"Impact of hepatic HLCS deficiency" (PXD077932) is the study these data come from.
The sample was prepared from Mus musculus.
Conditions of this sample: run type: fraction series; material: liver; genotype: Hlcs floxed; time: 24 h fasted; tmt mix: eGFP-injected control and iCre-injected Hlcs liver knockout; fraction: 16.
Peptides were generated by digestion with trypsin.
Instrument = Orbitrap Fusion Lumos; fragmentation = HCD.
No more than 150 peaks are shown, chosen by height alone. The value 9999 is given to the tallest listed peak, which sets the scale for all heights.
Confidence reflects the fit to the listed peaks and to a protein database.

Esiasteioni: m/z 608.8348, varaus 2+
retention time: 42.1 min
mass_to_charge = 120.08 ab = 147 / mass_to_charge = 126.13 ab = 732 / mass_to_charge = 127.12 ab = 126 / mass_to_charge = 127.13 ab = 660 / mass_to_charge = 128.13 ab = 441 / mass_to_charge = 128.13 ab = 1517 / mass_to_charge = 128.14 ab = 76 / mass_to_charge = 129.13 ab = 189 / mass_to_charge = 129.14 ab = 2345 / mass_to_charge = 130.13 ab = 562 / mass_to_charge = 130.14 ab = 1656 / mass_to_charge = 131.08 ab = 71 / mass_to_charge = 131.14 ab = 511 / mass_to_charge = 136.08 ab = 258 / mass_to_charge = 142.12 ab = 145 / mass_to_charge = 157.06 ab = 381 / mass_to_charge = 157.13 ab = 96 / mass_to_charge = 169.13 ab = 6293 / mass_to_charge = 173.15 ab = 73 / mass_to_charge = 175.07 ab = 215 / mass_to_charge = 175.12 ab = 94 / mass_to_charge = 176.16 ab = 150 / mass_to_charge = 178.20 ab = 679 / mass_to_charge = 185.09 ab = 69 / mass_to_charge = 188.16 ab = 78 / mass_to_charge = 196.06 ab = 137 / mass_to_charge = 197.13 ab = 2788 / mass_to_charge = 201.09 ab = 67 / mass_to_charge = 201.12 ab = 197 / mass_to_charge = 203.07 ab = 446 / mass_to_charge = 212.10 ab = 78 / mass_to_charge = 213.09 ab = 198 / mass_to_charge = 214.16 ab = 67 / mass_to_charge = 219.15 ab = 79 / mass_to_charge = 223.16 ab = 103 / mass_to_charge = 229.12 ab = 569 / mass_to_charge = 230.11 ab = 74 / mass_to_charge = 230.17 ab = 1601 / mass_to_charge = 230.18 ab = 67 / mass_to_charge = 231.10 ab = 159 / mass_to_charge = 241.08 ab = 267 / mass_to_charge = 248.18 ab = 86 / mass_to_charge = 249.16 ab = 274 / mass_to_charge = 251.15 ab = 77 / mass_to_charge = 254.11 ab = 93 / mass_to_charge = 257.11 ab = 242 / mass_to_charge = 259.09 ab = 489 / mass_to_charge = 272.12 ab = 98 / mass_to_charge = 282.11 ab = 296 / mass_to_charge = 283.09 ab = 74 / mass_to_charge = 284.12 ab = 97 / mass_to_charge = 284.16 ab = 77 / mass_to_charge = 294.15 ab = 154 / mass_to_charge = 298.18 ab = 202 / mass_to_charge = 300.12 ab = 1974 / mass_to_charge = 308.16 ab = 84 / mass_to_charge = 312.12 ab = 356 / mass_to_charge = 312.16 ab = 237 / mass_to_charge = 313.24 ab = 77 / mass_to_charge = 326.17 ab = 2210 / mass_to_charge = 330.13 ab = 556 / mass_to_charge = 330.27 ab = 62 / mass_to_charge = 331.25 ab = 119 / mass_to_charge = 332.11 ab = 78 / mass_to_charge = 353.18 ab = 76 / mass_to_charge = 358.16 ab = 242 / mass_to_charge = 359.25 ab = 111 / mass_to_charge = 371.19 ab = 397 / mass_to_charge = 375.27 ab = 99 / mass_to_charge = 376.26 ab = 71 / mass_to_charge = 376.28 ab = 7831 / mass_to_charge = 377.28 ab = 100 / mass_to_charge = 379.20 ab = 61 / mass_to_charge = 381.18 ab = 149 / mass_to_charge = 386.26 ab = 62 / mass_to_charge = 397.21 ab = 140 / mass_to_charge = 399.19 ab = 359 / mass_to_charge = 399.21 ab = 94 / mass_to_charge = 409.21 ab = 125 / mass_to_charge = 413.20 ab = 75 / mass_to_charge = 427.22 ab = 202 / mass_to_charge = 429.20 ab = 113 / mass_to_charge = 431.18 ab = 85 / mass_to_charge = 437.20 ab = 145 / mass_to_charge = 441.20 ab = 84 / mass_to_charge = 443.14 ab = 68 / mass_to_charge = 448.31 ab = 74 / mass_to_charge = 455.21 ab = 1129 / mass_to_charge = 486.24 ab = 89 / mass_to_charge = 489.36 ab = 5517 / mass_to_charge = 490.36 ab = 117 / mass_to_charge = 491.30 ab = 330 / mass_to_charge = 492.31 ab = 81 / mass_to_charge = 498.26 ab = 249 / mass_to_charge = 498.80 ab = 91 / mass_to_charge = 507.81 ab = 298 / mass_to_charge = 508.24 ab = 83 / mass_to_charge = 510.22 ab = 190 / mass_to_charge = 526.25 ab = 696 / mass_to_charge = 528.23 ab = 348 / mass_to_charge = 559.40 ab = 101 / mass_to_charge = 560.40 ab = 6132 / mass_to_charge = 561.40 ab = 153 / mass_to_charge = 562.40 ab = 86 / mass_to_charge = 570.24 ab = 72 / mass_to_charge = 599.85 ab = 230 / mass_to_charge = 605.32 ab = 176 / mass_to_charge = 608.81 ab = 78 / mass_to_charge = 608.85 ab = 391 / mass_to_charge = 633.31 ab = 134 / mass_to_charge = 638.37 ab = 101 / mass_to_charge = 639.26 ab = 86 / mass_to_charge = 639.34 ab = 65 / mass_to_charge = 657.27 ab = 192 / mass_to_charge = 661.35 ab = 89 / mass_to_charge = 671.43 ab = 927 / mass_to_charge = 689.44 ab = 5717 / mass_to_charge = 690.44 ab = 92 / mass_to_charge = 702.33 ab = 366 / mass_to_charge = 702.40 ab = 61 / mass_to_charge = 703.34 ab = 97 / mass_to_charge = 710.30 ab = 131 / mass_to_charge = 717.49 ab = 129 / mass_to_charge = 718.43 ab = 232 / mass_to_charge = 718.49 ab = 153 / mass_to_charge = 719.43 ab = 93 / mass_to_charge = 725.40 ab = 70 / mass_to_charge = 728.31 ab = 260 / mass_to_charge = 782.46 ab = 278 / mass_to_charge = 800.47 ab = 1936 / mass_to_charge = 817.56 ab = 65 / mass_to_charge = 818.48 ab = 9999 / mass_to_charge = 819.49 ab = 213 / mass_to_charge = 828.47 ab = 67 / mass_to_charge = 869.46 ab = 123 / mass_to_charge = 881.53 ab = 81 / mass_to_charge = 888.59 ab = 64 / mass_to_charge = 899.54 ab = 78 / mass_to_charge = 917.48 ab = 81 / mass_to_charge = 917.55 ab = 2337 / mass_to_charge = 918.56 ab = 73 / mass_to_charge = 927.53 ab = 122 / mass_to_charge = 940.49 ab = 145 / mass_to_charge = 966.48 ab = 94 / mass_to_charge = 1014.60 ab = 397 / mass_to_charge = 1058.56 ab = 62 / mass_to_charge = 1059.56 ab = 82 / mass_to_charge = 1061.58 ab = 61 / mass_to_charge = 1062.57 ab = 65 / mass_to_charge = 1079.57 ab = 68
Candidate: SDPVEEAIK[+229.1629]
Assignment confidence: confident, 99%
Mods: a TMT 6/10/11-plex tag on K9
Monoisotopic mass: 1215.6550 Da
Share of listed intensity explained: 87%
Bonds covered: 7 of 8
From protein: Peroxisomal bifunctional enzyme (Ehhadh, Q9DBM2)
Organism: Mus musculus
Measured neutral mass: 1215.655 Da
Fragment ions:
y5 818.48
y1 376.28
int(PV-CO) 169.13
y3 560.40
y4 689.44
y2 489.36
int(PV) 197.13
tag reporter 129.14
y6 917.55
int(PVE) 326.17
b3 300.12
y5-H2O 800.47
tag reporter 130.14
tag ion 230.17
tag reporter 128.13
int(PVEE) 455.21
y4-H2O 671.43
tag reporter 126.13
int(PVEEA) 526.25
tag reporter 127.13
int(VE) 229.12
tag reporter 130.13
int(EEA) 330.13
tag reporter 131.14
int(EE) 259.09
b2 203.07
tag reporter 128.13
y7 1014.60
a4 371.19
b4 399.19
int(EEA-H2O) 312.12
b5 528.23
y7++ 507.81
b3-H2O 282.11
int(EE-H2O) 241.08
b7 728.31
int(VEE) 358.16
int(DPV) 312.16
a2 175.07
y5 isotope 819.49
int(DP) 213.09
int(VE-CO) 201.12
b6 657.27
b5-H2O 510.22
tag reporter 129.13
int(EE-CO) 231.10
y3 isotope 561.40
b4-H2O 381.18
b7-H2O 710.30
tag reporter 127.12
y2 isotope 490.36
int(VEEA) 429.20
y1-NH3 359.25
y1 isotope 377.28
a3 272.12
y4 isotope 690.44
y7-H2O++ 498.80
b6-H2O 639.26
y3 2nd isotope 562.40
int(PVE-H2O) 308.16
int(DPVE) 441.20
y6-H2O 899.54
tag reporter 128.14
y6 isotope 918.56
int(DP-CO) 185.09
int(EA) 201.09
int(PVEEAI) 639.34